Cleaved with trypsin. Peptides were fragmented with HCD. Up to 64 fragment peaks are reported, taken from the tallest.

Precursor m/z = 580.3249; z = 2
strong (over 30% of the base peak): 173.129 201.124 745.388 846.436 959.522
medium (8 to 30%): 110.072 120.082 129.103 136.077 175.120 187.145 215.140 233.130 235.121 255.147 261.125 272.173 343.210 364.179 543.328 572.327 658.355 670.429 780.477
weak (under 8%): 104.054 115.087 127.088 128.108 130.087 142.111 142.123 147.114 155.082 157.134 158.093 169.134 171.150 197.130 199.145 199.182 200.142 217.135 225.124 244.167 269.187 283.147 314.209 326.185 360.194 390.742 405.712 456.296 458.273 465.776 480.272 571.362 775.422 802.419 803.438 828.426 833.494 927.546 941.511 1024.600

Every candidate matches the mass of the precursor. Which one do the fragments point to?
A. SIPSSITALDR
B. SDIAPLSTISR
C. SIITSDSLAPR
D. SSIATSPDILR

Selected: C, SIITSDSLAPR. The b and y ion matches total 4 for A, 1 for B, 11 for C and 1 for D.

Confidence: 0.99
Explained peaks:
| m/z | ion |
|---|---|
| 158.093 | y1-NH3 |
| 173.129 | a2 |
| 175.120 | y1 |
| 187.145 | internal-IT-CO |
| 197.130 | internal-IT-H2O |
| 201.124 | b2 |
| 215.140 | internal-IT |
| 255.147 | y2-NH3 |
| 272.173 | y2 |
| 314.209 | b3 |
| 326.185 | y3-NH3 |
| 343.210 | y3 |
| 456.296 | y4 |
| 543.328 | y5 |
| 658.355 | y6 |
| 745.388 | y7 |
| 828.426 | y8-H2O |
| 846.436 | y8 |
| 941.511 | y9-H2O |
| 959.522 | y9 |